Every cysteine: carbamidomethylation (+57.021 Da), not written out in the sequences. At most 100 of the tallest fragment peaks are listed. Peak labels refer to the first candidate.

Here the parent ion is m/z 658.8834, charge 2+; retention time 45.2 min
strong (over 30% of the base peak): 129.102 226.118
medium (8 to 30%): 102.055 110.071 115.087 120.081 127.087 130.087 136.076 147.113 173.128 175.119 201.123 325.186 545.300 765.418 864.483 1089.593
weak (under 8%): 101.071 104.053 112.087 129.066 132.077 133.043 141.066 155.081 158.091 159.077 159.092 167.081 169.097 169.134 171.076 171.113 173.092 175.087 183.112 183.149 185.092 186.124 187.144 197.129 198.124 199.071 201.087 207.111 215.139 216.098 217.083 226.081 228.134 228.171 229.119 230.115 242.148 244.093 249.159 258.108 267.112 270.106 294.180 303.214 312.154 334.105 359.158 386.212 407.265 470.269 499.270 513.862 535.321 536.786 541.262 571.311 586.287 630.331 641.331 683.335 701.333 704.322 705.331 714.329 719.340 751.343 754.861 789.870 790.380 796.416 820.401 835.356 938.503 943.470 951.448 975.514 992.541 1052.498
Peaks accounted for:
- Q immonium, 101.07
- E immonium, 102.06
- F immonium, 120.08
- y1-18, 129.10
- y1-17, 130.09
- y1, 147.11
- b2, 228.17
- y2, 294.18
- int. VPQ, 325.19
- int. TEQ, 359.16
- y3, 407.27
- y4, 535.32
- y9-17(2+), 536.79
- y9(2+), 545.30
- int. PQVTEQ, 683.34
- y6, 765.42
- y7, 864.48
- y8-17, 975.51
- y8, 992.54
- y9, 1089.59
Peptide call: KVPQVTEQIFK
Match confidence: 0.99
Modifications: none | Monoisotopic mass: 1315.7500 Da | Intensity explained: 45% | From protein: Vacuolar protein sorting-associated protein 16 homolog (DPMN_074824, A0A9D3YFQ0) | Residues: 316-326 | Measured neutral mass: 1315.752 Da | Stretches of unproven order: K1-V2, T6-E7

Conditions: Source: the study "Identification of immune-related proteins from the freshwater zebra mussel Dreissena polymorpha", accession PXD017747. This one is from Dreissena polymorpha. Digested with trypsin. Instrument: Q Exactive HF.